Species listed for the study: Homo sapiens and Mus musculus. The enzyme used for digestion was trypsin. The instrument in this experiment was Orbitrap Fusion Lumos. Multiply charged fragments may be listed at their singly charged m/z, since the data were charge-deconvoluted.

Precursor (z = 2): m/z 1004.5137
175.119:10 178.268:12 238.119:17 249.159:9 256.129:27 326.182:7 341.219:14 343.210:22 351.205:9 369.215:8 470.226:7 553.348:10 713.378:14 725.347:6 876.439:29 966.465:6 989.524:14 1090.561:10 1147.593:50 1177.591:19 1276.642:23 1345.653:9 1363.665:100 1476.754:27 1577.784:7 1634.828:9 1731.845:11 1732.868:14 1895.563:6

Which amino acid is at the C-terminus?
Arginine (R).

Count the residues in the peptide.
Number of residues: 18.

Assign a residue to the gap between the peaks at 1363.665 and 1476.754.
Difference 113.089, in line with leucine or isoleucine (L/I) (residue mass 113.084).

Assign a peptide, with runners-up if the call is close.
IYPGTISEGTIYC(cam)PIPAR
Confidence: very high
Other possibilities: none found

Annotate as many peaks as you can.
mz,ion
175.119,y1
238.119,int(PGT-H2O)
249.159,a2
256.129,int(PGT)
326.182,y3-NH3
343.210,y3
369.215,int(PGTI)
553.348,y5
713.378,y6
876.439,y7
989.524,y8
1090.561,y9
1147.593,y10
1276.642,y11
1345.653,y12-H2O
1363.665,y12
1476.754,y13
1577.784,y14
1634.828,y15

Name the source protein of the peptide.
Unconventional myosin-IXa (Myo9a, Q8C170, Mus musculus), residues 20 to 37.

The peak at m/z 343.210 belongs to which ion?
The m/z 343.210 peak is y3, meaning the last 3 residues (PAR), charge 1+.

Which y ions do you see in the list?
y1, y3, y5, y6, y7, y8, y9, y10, y11, y12, y13, y14 and y15.

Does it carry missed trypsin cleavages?
The peptide contains none.